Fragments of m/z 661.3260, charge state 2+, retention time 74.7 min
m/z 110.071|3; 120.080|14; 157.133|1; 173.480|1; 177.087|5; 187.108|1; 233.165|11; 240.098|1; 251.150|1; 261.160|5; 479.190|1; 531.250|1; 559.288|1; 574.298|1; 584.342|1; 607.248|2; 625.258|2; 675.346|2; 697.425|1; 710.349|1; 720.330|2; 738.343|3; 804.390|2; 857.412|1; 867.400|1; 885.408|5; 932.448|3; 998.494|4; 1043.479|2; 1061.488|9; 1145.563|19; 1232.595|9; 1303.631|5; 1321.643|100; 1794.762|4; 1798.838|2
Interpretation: FLEQETHLFSA, firm, 99%
Mods: none
Formula: C61H88N14O19
Intensity explained: 86%
Cleavages seen: 9 of 10
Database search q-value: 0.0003
From protein: RAD50-interacting protein 1 (RINT1, Q6NUQ1)
Residues: 120-130
Taxon: Homo sapiens
Neutral mass: 1320.637 Da
Stretches of unproven order: F1-L2
Peaks accounted for: 177.09 = y2, 574.30 = y5, 675.35 = y6, 804.39 = y7, 932.45 = y8, 1061.49 = y9, 531.25 = y9^2+, 261.16 = b2, 885.41 = b7, 998.49 = b8, 1145.56 = b9, 1232.60 = b10, 1043.48 = y9-18, 867.40 = b7-18, 233.17 = a2, 857.41 = a7, 1321.64 = precursor, 251.15 = HL internal, 110.07 = H immonium, 120.08 = F immonium

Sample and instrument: Species sampled: Homo sapiens. Sample conditions: run type: fraction series; strain: SK-N-MC expressing HLA-A*02:01; material: cells; health: Ewing sarcoma; treatment: untreated; extract: HLA class I peptides (bb7.2 immunoprecipitation); fraction: 5. There was no protease digestion in this experiment. Tandem mass spectra were obtained on Orbitrap Fusion.